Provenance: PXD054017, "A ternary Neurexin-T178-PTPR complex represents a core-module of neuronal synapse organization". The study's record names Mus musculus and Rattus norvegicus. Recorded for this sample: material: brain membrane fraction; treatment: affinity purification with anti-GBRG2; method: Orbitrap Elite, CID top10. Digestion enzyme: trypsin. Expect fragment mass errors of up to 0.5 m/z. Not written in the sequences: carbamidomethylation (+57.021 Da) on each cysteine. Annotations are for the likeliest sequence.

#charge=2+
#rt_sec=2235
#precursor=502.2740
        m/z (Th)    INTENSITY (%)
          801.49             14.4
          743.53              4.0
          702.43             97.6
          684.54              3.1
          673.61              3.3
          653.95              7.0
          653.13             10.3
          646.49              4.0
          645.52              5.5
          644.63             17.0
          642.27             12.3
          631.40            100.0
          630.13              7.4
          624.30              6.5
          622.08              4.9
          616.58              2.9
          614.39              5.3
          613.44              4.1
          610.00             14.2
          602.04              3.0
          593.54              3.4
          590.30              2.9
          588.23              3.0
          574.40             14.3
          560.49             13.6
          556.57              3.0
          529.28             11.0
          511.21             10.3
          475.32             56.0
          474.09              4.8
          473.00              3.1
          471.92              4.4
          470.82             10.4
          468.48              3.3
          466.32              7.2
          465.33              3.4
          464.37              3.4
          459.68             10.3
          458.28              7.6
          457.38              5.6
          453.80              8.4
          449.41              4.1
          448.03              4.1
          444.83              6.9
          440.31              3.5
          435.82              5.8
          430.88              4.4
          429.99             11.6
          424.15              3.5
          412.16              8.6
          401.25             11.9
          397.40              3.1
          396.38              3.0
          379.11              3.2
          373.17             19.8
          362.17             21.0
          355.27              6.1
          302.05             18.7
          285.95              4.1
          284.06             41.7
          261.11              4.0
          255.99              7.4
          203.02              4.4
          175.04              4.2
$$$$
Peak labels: y6+ = 631.40 | y7+ = 702.43 | y4+ = 475.32 | b3-H2O+ = 284.06 | y3+ = 362.17 | b4+ = 373.17 | b3+ = 302.05 | y8+ = 801.49 | y5+ = 574.40 | b7+ = 642.27 | y8++ = 401.25 | b6+ = 529.28 | b6-H2O+ = 511.21 | b5-H2O+ = 412.16 | y4-NH3+ = 458.28 | b7-H2O+ = 624.30 | b2+ = 203.02 | a2+ = 175.04 | y6-H2O+ = 613.44 | b8+ = 743.53 | y2+ = 261.11
Best candidate: N(+0.98)SVAGVLTNK (very high)
Mods: deamidation on N1
Elemental formula: C42H74N12O16
Calculated mass: 1002.5346 Da
Explained intensity: 65%
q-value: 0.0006
Observed mass: 1002.533 Da
Stretches of unproven order: N1-S2, N9-K10